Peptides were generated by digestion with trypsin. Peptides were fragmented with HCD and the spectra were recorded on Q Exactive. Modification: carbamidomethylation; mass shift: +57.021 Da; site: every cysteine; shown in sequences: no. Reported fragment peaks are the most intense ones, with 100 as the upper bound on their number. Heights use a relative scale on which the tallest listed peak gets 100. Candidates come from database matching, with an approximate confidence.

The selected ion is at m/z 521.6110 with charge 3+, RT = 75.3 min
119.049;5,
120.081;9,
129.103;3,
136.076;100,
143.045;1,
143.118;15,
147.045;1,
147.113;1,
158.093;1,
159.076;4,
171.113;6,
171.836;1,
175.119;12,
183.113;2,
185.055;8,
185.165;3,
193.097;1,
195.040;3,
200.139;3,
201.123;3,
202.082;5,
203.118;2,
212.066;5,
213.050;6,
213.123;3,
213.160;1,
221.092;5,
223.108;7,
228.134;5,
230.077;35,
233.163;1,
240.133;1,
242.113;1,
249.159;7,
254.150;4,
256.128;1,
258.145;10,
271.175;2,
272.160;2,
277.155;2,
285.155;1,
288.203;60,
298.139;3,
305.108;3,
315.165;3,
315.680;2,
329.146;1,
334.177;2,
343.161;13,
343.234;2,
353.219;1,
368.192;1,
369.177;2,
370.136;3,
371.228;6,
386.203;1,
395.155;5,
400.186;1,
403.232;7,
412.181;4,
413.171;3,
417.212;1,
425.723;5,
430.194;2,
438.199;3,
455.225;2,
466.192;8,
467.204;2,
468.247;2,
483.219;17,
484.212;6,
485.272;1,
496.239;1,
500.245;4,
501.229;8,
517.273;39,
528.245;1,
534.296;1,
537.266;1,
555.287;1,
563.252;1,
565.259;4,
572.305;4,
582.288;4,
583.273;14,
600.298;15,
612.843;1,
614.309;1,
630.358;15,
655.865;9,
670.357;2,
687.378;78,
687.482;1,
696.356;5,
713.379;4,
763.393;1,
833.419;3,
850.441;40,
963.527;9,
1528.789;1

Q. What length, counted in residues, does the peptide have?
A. Length: 14 residues.

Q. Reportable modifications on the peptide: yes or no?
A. None.

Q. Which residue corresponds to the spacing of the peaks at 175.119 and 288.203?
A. The interval measures 113.084 and matches leucine or isoleucine (L/I), residue mass 113.084.

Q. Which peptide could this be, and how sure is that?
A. DNLSAVLYGINDLR [99%]

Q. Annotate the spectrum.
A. imm(Y) = 136.076; int(AV-CO) = 143.118; y1-NH3 = 158.093; int(SA) = 159.076; int(AV) = 171.113; y1 = 175.119; int(LS-H2O) = 183.113; int(VL-CO) = 185.165; int(YG-CO) = 193.097; int(NL-CO) = 200.139; int(LS) = 201.123; a2 = 202.082; b2-H2O = 212.066; b2-NH3 = 213.050; int(VL) = 213.160; int(YG) = 221.092; int(NL) = 228.134; b2 = 230.077; int(SAV-H2O) = 240.133; int(LY-CO) = 249.159; int(LSA-H2O) = 254.150; int(SAV) = 258.145; y2-NH3 = 271.175; int(LSA) = 272.160; int(LY) = 277.155; int(GIN) = 285.155; y2 = 288.203; a3 = 315.165; y5++ = 315.680; int(LYG) = 334.177; b3 = 343.161; int(LSAV) = 371.228; y3-NH3 = 386.203; int(GIND) = 400.186; y3 = 403.232; b4-H2O = 412.181; b4-NH3 = 413.171; y7-NH3++ = 417.212; y7++ = 425.723; b4 = 430.194; b5-H2O = 483.219; y4-NH3 = 500.245; b5 = 501.229; y4 = 517.273; a6 = 572.305; b6-H2O = 582.288; b6-NH3 = 583.273; b6 = 600.298; y5 = 630.358; y6-NH3 = 670.357; y6 = 687.378; b7-NH3 = 696.356; b7 = 713.379; y7-NH3 = 833.419; y7 = 850.441; y8 = 963.527

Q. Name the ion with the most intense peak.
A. At m/z 136.076 the ion is imm(Y), which denotes the immonium ion of tyrosine.

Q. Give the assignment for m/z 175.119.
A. That peak, m/z 175.119, is y1: the last residue (R), charge 1+.

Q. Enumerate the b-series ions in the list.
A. b2, b3, b4, b5, b6 and b7.

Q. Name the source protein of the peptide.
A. Sorbitol dehydrogenase (PSYICH_LOCUS7448, A0A9P0CUC1), residues 6 to 19.